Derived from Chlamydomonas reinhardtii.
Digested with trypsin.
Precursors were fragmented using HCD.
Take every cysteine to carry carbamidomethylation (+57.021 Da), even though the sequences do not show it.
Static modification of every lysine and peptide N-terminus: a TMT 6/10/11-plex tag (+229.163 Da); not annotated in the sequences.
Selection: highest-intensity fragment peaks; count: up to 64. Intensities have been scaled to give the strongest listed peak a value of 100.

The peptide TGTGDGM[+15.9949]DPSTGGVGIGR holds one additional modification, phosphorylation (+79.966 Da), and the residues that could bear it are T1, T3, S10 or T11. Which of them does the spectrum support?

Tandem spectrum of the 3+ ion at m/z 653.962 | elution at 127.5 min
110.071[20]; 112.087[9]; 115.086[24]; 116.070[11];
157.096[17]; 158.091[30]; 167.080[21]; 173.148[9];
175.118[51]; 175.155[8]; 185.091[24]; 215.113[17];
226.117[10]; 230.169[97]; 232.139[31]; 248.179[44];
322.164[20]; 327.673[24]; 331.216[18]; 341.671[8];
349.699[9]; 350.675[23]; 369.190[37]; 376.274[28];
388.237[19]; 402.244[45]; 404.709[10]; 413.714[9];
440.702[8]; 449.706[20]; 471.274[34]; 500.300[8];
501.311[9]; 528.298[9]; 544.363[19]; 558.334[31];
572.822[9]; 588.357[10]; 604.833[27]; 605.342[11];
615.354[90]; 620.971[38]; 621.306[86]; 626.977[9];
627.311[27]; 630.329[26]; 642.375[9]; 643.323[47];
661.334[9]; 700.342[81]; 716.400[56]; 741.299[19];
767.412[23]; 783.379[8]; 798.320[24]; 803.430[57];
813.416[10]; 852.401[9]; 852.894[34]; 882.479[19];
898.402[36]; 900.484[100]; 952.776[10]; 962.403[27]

Placement on T3 fits b(1) at 331.216 and b(2) at 388.237; placement on T1 does not. For b(6) at 798.320, y(9) at 803.430 and y(10) at 900.484, T3 gives a match and placement on S10 gives none. With the modification on T3 there is a fit to y(8) at 716.400, y(9) at 803.430 and y(10) at 900.484; with it on T11 there is not. TGT[+79.9663]GDGM[+15.9949]DPSTGGVGIGR, modified at T3.

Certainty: 0.99
Fragment annotation: 900.48 = y(10), 230.17 = cleaved tag, 615.35 = y(7), 700.34 = b(6)-H3PO4, 803.43 = y(9), 716.40 = y(8), 175.12 = y(1), 643.32 = b(5)-H3PO4, 402.24 = y(4), 471.27 = b(3)-H3PO4, 558.33 = y(6), 232.14 = y(2), 158.09 = y(1)-NH3, 962.40 = b(8)-H3PO4, 185.09 = internal-PS, 798.32 = b(6), 167.08 = internal-PS-H2O, 388.24 = b(2), 882.48 = y(10)-H2O, 741.30 = b(5), 331.22 = b(1), 215.11 = y(2)-NH3, 157.10 = internal-GV, 349.70 = y(8)-H2O²⁺, 112.09 = immonium R-NH3, 501.31 = y(5), 528.30 = b(4)-H3PO4